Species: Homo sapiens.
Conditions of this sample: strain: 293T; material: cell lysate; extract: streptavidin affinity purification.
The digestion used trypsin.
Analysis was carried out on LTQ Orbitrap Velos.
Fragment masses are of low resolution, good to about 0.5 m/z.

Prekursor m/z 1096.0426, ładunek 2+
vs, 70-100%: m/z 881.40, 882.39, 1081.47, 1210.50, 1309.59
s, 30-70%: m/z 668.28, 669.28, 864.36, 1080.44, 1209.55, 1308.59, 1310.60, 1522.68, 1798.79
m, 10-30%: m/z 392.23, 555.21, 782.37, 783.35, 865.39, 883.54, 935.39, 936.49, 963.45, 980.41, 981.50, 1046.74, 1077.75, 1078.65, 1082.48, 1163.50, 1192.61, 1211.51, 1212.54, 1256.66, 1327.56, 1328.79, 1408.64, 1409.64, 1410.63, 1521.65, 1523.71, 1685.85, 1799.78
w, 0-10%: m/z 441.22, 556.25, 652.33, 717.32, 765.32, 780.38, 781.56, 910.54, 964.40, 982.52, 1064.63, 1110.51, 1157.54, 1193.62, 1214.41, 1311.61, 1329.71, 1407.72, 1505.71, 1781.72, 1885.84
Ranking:
- N[Ammonia-loss]RLQQELDDLTVDLDHQR (long shot)
- NRLQ[Ammonia-loss]QELDDLTVDLDHQR (long shot)
- NRLQQ[Ammonia-loss]ELDDLTVDLDHQR (long shot)
Identified fragments, taking the likeliest candidate: 555.21 y4+ | 668.28 y5+ | 765.32 y6-H2O+ | 783.35 y6+ | 864.36 y7-H2O+ | 963.45 b8-NH3+ | 964.40 b8-NH3+ M+1 | 980.41 b8+ | 1211.51 y10+ | 1212.54 y10+ M+1 | 1309.59 b11+ | 1310.60 b11+ M+1 | 1408.64 b12+ | 1409.64 b12+ M+1 | 1505.71 b13-H2O+ | 1523.71 b13+